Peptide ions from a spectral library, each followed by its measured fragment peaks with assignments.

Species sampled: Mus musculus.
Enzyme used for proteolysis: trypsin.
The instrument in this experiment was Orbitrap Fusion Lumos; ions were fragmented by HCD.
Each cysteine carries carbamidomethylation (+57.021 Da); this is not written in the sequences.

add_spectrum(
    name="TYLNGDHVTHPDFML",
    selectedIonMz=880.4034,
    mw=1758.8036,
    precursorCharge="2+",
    msms={183.1481: 64, 213.0857: (224, "int. PD"), 237.1220: (1000, "a2"), 251.1196: (74, "int. FM-CO"), 263.1409: (71, "y2"), 265.1168: (572, "b2"), 279.1148: (72, "int. FM"), 332.1589: 91, 360.1532: (442, "int. PDF"), 378.1999: (101, "b3"), 400.1804: (49, "int. LNGD"), 415.1945: 51, 463.1976: 99, 487.2068: 58, 491.1925: (144, "int. PDFM"), 543.7484: 183, 546.7426: 65, 569.7647: (53, "b10^2"), 603.2839: 59, 617.2808: 126, 622.2860: (358, "y5"), 624.2706: 46, 625.2781: 56, 647.2850: 70, 664.2911: (50, "b6"), 667.2917: (106, "b12-NH3^2"), 675.8026: (417, "b12^2"), 682.8000: (69, "y12-H2O^2"), 726.8279: 69, 735.3385: 267, 740.8275: (63, "b13-NH3^2"), 741.3300: (94, "y6-H2O"), 748.3473: (73, "y13^2"), 749.3375: (307, "b13^2"), 759.3428: (82, "y6"), 761.3272: 140, 773.3489: (63, "a7"), 801.3496: (177, "b7"), 814.8511: (70, "b14^2"), 831.4306: 107, 860.3888: (135, "y7"), 871.8922: (53, "precursor-NH3^2"), 872.4084: 73, 874.4096: 107, 900.4138: (164, "b8"), 959.4567: (50, "y8"), 973.4042: 89, 983.4478: (102, "b9-H2O"), 1001.4594: (160, "b9"), 1086.4886: 89, 1092.5049: 65, 1093.5000: 65, 1094.4912: 79, 1096.5122: (123, "y9"), 1110.5217: (147, "a10"), 1120.5000: (160, "b10-H2O"), 1138.5166: (319, "b10"), 1211.5438: (65, "y10"), 1268.5615: (112, "y11"), 1269.5610: (112, "y11+i"), 1350.5900: (61, "b12"), 1365.5852: (71, "y12-NH3"), 1382.6002: (197, "y12"), 1495.6858: (159, "y13")}
)
How sure: 99%